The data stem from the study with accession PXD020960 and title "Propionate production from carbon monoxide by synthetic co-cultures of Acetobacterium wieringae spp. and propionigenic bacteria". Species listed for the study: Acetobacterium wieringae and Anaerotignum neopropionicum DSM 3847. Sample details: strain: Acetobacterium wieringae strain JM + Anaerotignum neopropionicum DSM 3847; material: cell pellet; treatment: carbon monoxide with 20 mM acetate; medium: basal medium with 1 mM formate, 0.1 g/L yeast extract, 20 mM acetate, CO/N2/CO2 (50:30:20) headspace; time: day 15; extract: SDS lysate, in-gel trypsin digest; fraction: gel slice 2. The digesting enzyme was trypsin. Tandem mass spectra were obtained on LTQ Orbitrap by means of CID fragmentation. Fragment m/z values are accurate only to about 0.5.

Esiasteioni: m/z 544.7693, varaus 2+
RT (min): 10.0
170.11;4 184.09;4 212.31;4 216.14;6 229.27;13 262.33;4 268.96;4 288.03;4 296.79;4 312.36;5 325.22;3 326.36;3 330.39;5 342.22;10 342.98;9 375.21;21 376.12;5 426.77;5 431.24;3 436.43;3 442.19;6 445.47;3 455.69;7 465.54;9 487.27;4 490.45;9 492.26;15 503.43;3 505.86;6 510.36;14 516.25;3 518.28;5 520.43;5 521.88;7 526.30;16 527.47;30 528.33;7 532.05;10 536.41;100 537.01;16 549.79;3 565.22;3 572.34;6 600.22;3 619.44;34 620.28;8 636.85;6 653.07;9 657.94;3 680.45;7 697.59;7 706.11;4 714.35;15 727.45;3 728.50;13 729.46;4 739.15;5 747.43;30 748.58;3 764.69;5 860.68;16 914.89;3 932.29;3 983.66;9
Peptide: NNLKEDAER
Confidence in the match: near certain
Modified residues: none
Chemical formula: C43H73N15O18
Calculated monoisotopic mass: 1087.5258 Da
Share of listed intensity explained: 29%
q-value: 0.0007
Protein's organism: Acetobacterium wieringae
Neutral mass: 1087.524 Da
Interpreted peaks: 212.31: b2-NH3, 229.27: b2, 325.22: b3-NH3, 342.22: b3, 375.21: y3, 376.12: y3 13C, 490.45: y4, 619.44: y5, 620.28: y5 13C, 714.35: b6, 747.43: y6, 748.58: y6 13C, 860.68: y7